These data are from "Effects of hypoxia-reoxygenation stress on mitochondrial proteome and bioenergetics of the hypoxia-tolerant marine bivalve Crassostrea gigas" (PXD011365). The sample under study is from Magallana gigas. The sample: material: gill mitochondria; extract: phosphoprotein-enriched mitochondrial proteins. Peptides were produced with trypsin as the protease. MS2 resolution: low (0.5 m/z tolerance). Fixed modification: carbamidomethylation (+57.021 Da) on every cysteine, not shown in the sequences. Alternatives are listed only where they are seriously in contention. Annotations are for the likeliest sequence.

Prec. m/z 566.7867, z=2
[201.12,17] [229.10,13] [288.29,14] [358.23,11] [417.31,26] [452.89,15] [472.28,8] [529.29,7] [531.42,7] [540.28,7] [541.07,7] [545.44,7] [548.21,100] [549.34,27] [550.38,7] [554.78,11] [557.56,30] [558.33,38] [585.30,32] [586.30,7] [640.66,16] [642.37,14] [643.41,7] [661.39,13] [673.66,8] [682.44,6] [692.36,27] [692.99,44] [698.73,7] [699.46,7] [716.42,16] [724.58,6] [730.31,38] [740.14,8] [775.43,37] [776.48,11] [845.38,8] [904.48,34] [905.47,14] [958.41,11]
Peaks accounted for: [(288.29, "y2 +LR"), (417.31, "y3 +E"), (548.21, "y4 +M"), (661.39, "y5 +L"), (775.43, "y6 +N"), (904.48, "y7 +E"), (452.89, "y7++"), (229.10, "b2 +DL"), (358.23, "b3 +E"), (472.28, "b4 +N"), (585.30, "b5 +L"), (716.42, "b6 +M"), (845.38, "b7 +E"), (958.41, "b8 +L"), (531.42, "y4-NH3"), (699.46, "b6-NH3"), (201.12, "a2"), (549.34, "y4 13C"), (586.30, "b5 13C"), (776.48, "y6 13C"), (905.47, "y7 13C")]
Leading candidate: DLENLMELR
P(correct): 99%
Modified residues: none; Formula: C47H81N13O17S; Theoretical neutral mass: 1131.5594 Da; Precursor error: -0.5 ppm; Share of listed intensity explained: 59%; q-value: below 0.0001; Taxon: Magallana gigas